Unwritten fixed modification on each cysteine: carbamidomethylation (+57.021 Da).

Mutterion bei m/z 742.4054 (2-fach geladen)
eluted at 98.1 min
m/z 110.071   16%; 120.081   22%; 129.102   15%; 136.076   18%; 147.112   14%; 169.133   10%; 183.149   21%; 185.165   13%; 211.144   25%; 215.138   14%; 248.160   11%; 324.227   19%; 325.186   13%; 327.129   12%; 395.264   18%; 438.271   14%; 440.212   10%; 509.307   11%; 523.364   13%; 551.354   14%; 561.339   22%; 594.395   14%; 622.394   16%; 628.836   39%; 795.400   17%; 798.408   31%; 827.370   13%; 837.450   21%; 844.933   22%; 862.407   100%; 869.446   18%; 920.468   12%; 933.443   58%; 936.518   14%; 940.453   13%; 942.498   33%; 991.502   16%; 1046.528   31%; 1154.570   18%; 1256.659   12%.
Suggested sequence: GGLPLLAPM[Oxidation]SEVAGR, probability 0.90
Modifications: oxidation on M9
Formula: C64H110N18O20S
Calculated monoisotopic mass: 1482.7864 Da
Error: +6.6 ppm
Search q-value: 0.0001
Measured neutral mass: 1482.796 Da
Order taken from the database: G1-L3, P8-R15
Ions assigned:
y8: 862.407
y9: 933.443
y10: 1046.528
y12: 1256.659
y12++: 628.836
b4: 325.186
b5: 438.271
b6: 551.354
b7: 622.394
y8-CH4SO: 798.408
y9-CH4SO: 869.446
a7: 594.395
internal LPL: 324.227
internal PLLA: 395.264
Probably co-isolated: VPDNIVGAIGHYANAADTSITK [z=3] - y1 147.112, y2 248.160, y9 920.468, b10 936.518, y10 991.502, y11 1154.570

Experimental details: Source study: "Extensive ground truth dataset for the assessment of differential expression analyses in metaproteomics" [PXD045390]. Proteolysis: trypsin. Instrument: Orbitrap Exploris 480; fragmentation: HCD.